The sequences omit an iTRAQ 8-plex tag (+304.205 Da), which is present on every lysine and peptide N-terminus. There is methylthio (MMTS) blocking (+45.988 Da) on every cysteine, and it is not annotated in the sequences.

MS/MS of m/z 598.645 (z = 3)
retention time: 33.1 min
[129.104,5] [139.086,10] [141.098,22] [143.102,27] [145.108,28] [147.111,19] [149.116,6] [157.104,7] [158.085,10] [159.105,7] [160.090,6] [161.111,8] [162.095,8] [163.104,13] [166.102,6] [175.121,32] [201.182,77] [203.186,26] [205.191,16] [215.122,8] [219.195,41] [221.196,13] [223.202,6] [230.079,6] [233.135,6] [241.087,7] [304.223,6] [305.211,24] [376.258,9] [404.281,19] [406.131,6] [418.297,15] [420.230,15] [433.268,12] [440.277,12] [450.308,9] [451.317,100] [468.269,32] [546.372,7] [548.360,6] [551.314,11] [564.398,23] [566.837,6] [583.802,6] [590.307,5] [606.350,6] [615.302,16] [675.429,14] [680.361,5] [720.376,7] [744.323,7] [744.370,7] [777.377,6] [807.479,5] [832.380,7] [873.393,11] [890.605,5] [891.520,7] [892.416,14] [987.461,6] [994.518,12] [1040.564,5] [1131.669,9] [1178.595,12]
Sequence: YM[Oxidation]EENDQLK, near certain
Mods: oxidation on M2
Molecular formula: C63[13C]14H124N18[15N]2O26S
Backbone bonds with an ion: 6 of 8
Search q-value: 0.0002
Protein match: B-cell receptor-associated protein 31 (BCAP31, P51572)
Species: Homo sapiens
Residues whose order the peaks leave open: D6-Q7
Ions assigned:
[129.104,5](n/a) [139.086,10](n/a) [141.098,22](n/a) [143.102,27](n/a) [145.108,28](n/a) [147.111,19](n/a) [149.116,6](n/a) [157.104,7](n/a) [158.085,10](n/a) [159.105,7](n/a) [160.090,6](n/a) [161.111,8](n/a) [162.095,8](n/a) [163.104,13](n/a) [166.102,6](n/a) [175.121,32](n/a) [201.182,77](n/a) [203.186,26](n/a) [205.191,16](n/a) [215.122,8](n/a) [219.195,41](n/a) [221.196,13](n/a) [223.202,6](n/a) [230.079,6](n/a) [233.135,6](n/a) [241.087,7](n/a) [304.223,6](n/a) [305.211,24](intact tag) [376.258,9](n/a) [404.281,19](n/a) [406.131,6](n/a) [418.297,15](n/a) [420.230,15](n/a) [433.268,12](n/a) [440.277,12](a1) [450.308,9](n/a) [451.317,100](y1) [468.269,32](b1) [546.372,7](n/a) [548.360,6](n/a) [551.314,11](n/a) [564.398,23](y2) [566.837,6](n/a) [583.802,6](n/a) [590.307,5](y7²⁺) [606.350,6](n/a) [615.302,16](b2) [675.429,14](y3-NH3) [680.361,5](n/a) [720.376,7](n/a) [744.323,7](n/a) [744.370,7](n/a) [777.377,6](n/a) [807.479,5](y4) [832.380,7](n/a) [873.393,11](b4) [890.605,5](n/a) [891.520,7](n/a) [892.416,14](n/a) [987.461,6](n/a) [994.518,12](n/a) [1040.564,5](n/a) [1131.669,9](n/a) [1178.595,12](n/a)

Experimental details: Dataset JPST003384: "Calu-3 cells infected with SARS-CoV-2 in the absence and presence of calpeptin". The analysed material came from Homo sapiens. Sample conditions: strain: Calu-3; material: cells. The protease used was trypsin. The instrument was TripleTOF 5600.